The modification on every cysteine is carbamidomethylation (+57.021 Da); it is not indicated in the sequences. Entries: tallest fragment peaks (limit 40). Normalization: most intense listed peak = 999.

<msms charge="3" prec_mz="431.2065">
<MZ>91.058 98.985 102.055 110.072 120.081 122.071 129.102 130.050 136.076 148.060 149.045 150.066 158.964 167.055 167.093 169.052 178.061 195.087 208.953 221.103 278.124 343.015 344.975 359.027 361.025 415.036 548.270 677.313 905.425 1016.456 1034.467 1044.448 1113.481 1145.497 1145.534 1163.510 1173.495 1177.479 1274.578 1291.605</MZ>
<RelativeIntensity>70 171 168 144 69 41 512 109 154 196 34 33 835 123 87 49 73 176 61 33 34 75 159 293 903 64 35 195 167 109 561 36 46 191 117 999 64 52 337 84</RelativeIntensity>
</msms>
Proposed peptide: KEELDRGCRE, probability 99%
Modifications: only the fixed ones | Precursor mass error: -0.8 ppm | Explained intensity: 36% | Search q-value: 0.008 | Precursor neutral mass: 1290.598 Da
What each peak is:
148.060 → y1
677.313 → y5
905.425 → y7
1034.467 → y8
1163.510 → y9
130.050 → y1-H2O
1016.456 → y8-H2O
1145.497 → y9-H2O
1291.605 → parent
102.055 → immonium E

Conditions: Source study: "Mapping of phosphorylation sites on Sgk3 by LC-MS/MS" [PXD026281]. The sample was prepared from Homo sapiens. The peptides come from proteins digested with Glu-C. The data come from Q Exactive. Where isotope peaks gave a fragment's charge, it was converted to its singly charged m/z.